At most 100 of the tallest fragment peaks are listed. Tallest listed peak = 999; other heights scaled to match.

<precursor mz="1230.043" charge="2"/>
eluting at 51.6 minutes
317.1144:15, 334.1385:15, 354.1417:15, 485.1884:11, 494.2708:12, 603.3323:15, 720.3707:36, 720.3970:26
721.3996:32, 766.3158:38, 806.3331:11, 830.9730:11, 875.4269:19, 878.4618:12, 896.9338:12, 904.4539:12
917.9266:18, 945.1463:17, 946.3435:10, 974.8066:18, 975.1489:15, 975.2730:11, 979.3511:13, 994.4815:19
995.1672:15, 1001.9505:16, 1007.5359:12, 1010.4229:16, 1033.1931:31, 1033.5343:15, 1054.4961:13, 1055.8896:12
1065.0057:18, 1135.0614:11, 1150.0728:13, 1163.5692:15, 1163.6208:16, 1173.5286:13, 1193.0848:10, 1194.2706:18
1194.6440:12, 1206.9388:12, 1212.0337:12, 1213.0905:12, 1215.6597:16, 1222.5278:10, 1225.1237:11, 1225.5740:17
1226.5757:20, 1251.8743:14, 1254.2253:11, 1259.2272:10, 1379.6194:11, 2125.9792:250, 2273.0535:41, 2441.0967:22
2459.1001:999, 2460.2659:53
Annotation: 494.2708 [y4], 720.3707 [y6], 1163.5692 [y11], 2125.9792 [y20], 2273.0535 [y21], 334.1385 [b3], 766.3158 [b7], 2459.1001 [prec]
Shortlist:
* GEFPGDYGWDTAGLSADPETFAR	0.75
Observed mass: 2458.071 Da

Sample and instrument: The sample was prepared from Arabidopsis thaliana. Digestion was done with trypsin. The instrument in this experiment was timsTOF Pro; ions were fragmented by CID.